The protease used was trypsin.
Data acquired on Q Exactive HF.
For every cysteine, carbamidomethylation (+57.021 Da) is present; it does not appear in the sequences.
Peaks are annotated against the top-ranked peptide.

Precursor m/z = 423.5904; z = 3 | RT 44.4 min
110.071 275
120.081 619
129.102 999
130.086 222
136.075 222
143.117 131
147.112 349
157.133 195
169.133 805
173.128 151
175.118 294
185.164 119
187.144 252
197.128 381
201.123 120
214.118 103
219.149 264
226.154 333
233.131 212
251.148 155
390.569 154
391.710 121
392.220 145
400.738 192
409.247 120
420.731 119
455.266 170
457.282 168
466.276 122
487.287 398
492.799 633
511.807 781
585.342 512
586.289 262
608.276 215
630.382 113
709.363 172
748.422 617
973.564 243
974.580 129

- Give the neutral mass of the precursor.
  Neutral mass = 3 × (m/z − 1.00728) = 1267.749 Da.

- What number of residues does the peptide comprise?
  Peptide length = 11 residues.

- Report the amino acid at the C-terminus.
  K, lysine.

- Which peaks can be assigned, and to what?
  147.112 = y1+ +K; 748.422 = y6+; 973.564 = y8+ +PK; 487.287 = y8++; 585.342 = y10++ +PV; 390.569 = y10+++; 197.128 = b2+ +VP; 129.102 = y1-H2O+; 130.086 = y1-NH3+; 169.133 = a2+; 136.075 = imm Y

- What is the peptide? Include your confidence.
  VPVPKPYEVIK [confident]